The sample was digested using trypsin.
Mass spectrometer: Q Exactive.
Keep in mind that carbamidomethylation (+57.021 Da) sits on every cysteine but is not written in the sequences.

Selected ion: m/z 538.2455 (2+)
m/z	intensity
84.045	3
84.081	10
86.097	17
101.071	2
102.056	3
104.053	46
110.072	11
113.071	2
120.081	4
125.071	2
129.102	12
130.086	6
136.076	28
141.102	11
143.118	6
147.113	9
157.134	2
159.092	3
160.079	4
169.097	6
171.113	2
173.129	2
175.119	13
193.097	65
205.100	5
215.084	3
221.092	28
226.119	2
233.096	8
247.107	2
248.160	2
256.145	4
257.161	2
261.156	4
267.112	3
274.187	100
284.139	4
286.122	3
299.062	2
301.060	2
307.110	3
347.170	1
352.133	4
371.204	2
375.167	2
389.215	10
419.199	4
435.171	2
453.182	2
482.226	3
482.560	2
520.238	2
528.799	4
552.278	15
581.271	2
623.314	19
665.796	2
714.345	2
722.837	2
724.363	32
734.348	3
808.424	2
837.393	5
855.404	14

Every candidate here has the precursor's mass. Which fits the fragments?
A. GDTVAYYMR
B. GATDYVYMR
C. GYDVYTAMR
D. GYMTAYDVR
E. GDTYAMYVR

D. For the b and y ions, the match counts are 1 for A, 1 for B, 3 for C, 10 for D and 2 for E.

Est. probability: 0.99
Peaks accounted for: 175.119 y1, 274.187 y2, 389.215 y3, 552.278 y4, 623.314 y5, 724.363 y6, 855.404 y7, 221.092 b2, 352.133 b3, 453.182 b4, 257.161 y2-NH3, 371.204 y3-H2O, 837.393 y7-H2O, 419.199 y7-H2O++, 435.171 b4-H2O, 193.097 a2, 205.100 internal MT-CO, 215.084 internal MT-H2O, 233.096 internal MT, 104.053 imm M, 136.076 imm Y